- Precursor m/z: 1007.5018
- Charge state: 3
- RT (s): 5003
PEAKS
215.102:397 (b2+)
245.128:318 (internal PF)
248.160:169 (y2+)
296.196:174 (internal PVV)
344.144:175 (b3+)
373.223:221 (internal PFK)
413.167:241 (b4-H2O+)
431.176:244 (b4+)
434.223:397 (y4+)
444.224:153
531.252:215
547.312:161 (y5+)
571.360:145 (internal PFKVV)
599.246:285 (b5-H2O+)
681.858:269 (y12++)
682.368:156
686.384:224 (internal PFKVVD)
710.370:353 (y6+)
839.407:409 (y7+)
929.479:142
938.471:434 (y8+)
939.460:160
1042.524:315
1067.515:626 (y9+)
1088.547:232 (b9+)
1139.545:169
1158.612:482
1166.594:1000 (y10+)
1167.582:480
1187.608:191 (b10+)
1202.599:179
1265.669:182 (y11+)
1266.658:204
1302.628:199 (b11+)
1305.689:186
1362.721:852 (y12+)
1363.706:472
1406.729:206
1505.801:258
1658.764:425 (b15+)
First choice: DVESWPFKVVDQGGNPVVEVEYLGETK
Est. probability: 0.99
Chemical formula: C137H206N32O45 | Theoretical neutral mass: 3019.4815 Da | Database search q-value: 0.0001 | Residues the ladder does not order: D1-V2, W5-V9, Q12-N15, G24-E25, T26-K27

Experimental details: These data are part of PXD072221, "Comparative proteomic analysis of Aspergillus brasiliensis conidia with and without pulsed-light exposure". The specimen is from Aspergillus brasiliensis CBS 101740. Proteins briefly migrated in SDS-PAGE, excised as a single band, cysteines alkylated, trypsin digested; label-free LC-MS/MS on a Q Exactive HF. Sample details: strain: CBS 101740; material: conidia; treatment: untreated control; dose: 0 J/cm2. Proteolysis was carried out with trypsin. Measurements were performed with Q Exactive HF as the instrument.